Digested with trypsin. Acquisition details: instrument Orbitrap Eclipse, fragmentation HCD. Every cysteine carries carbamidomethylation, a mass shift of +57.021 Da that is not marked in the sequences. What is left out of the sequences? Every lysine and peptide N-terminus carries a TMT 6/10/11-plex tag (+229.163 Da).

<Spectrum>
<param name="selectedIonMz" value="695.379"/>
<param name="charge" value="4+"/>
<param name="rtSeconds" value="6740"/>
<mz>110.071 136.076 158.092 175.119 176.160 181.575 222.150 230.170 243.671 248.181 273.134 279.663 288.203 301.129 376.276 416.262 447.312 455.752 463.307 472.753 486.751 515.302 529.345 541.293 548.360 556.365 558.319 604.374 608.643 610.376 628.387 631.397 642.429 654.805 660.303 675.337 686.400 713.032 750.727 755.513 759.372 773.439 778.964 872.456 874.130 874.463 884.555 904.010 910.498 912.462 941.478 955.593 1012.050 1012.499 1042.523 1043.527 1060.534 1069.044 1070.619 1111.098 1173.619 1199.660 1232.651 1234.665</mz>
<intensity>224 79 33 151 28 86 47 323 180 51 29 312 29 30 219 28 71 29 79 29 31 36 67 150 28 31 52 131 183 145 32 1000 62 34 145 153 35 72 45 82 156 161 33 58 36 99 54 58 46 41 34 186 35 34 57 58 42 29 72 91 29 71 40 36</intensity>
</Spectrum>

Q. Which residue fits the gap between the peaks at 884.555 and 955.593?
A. Peak-to-peak difference 71.038; matches alanine (A), residue mass 71.037.

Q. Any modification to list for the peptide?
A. No modifications to list.

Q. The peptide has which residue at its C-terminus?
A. R = arginine.

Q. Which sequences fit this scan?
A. GRDPTSESYKEDAELLLQIR (secure, 99%)

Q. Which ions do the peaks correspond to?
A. 230.17 -> cleaved tag; 279.66 -> b3++; 955.59 -> y8; 608.64 -> b12+++; 675.34 -> b14+++; 175.12 -> y1; 541.29 -> b3-NH3; 1111.10 -> y17++; 755.51 -> y6; 136.08 -> Imm-Y; 713.03 -> b15+++; 1070.62 -> y9; 1199.66 -> y10; 529.35 -> y4; 642.43 -> y5; 904.01 -> y13++; 884.56 -> y7; 558.32 -> b3; 222.15 -> b2++; 750.73 -> b16+++; 1060.53 -> b15-NH3++; 912.46 -> b12++; 1012.05 -> y15++; 1012.50 -> b14++; 158.09 -> y1-NH3; 778.96 -> y11++; 486.75 -> b7++; 1173.62 -> b17-NH3++; 288.20 -> y2; 1069.04 -> b15++; 416.26 -> y3
Looks chimeric with: GDEEVISTLHYFSK, 3+, precursor 695.04. Ions: 376.28 -> y1; 463.31 -> y2; 610.38 -> y3; 660.30 -> b4; 759.37 -> b5; 773.44 -> y4; 872.46 -> b6; 910.50 -> y5